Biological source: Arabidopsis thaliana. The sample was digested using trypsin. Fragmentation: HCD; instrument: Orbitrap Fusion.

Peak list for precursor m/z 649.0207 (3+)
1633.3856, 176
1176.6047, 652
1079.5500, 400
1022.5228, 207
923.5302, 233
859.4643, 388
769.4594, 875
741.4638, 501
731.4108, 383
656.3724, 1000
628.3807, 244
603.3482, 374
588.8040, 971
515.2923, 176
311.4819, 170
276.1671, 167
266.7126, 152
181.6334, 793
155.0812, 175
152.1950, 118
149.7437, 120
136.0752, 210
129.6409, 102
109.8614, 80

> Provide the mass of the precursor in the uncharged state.
Neutral mass = 3 × (m/z − 1.00728) = 1944.040 Da.

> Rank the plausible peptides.
1. DRTGLLLPGYQQDLVTR, 0.99

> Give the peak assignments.
276.1671 → y2
603.3482 → y5
731.4108 → y6
859.4643 → y7
1022.5228 → y8
1079.5500 → y9
1176.6047 → y10
588.8040 → y10++
656.3724 → b6
769.4594 → b7
923.5302 → b9
628.3807 → a6
741.4638 → a7
155.0812 → PG internal
136.0752 → Y immonium